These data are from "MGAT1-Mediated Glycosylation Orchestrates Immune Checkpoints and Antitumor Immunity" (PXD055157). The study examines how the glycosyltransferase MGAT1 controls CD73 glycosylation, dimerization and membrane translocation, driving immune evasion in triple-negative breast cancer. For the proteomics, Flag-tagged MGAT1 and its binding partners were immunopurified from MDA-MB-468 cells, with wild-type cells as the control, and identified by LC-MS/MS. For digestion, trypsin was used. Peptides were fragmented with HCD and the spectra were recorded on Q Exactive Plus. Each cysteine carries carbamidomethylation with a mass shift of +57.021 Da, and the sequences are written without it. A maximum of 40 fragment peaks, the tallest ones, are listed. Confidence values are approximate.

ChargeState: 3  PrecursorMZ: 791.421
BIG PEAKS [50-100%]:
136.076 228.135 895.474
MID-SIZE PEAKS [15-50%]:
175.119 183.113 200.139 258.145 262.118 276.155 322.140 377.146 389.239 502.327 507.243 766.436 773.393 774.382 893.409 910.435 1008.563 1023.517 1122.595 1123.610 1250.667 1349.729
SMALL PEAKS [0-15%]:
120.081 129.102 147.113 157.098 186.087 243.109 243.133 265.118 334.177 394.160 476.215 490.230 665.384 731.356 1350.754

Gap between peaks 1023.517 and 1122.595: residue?
Gap 99.078: valine (V), residue mass 99.068.

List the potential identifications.
INFDVTGYIVGANIETYLLEK, probability 99%

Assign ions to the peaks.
{"y1": 147.113, "y2": 276.155, "y3": 389.239, "y4": 502.327, "y5": 665.384, "y6": 766.436, "y7": 895.474, "y8": 1008.563, "y11": 1250.667, "y12": 1349.729, "b2": 228.135, "b4": 490.230, "b8": 910.435, "b9": 1023.517, "b10": 1122.595, "y1-18": 129.102, "y2-18": 258.145, "b8-17": 893.409, "a2": 200.139, "VG internal": 157.098, "AN internal": 186.087, "GAN internal": 243.109, "IE internal": 243.133, "NF internal": 262.118, "TY internal": 265.118, "TGY internal": 322.140, "GYI internal": 334.177, "NFD internal": 377.146, "ETY internal": 394.160, "NFDV internal": 476.215, "IETY internal": 507.243, "Imm-F": 120.081, "Imm-Y": 136.076}